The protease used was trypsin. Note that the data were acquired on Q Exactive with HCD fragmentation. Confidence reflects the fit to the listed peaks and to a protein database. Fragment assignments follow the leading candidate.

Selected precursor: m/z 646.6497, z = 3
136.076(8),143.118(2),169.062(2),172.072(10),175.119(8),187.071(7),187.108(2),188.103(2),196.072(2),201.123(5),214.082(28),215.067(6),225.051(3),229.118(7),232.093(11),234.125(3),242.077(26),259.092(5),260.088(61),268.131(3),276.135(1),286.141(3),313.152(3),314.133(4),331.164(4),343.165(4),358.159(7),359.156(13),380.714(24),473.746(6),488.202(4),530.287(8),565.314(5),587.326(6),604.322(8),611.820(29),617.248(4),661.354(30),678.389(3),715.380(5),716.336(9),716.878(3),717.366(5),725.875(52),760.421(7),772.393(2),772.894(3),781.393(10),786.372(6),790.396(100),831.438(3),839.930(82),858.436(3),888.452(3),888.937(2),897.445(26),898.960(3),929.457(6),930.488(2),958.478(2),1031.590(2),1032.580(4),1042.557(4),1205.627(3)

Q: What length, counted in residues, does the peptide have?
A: It has 16 residues.

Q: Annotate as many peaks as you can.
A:
y1 175.119
y5 604.322
y6 760.421
y6^2+ 380.714
y8^2+ 473.746
y9^2+ 530.287
y10^2+ 611.820
y11^2+ 661.354
y12^2+ 725.875
y13^2+ 790.396
y14^2+ 839.930
y15^2+ 897.445
b2 260.088
b3 359.156
b4 488.202
b12^2+ 716.336
y8-NH3 929.457
y12-NH3^2+ 717.366
y13-H2O^2+ 781.393
y15-NH3^2+ 888.937
b2-H2O 242.077
a2 232.093
a3 331.164
int(AD) 187.071
int(VE-CO) 201.123
int(VE) 229.118
int(EE) 259.092
int(VEE) 358.159
imm Y 136.076

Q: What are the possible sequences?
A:
#1 (+57.02)-SDVEEVYLADRPANFR - 85%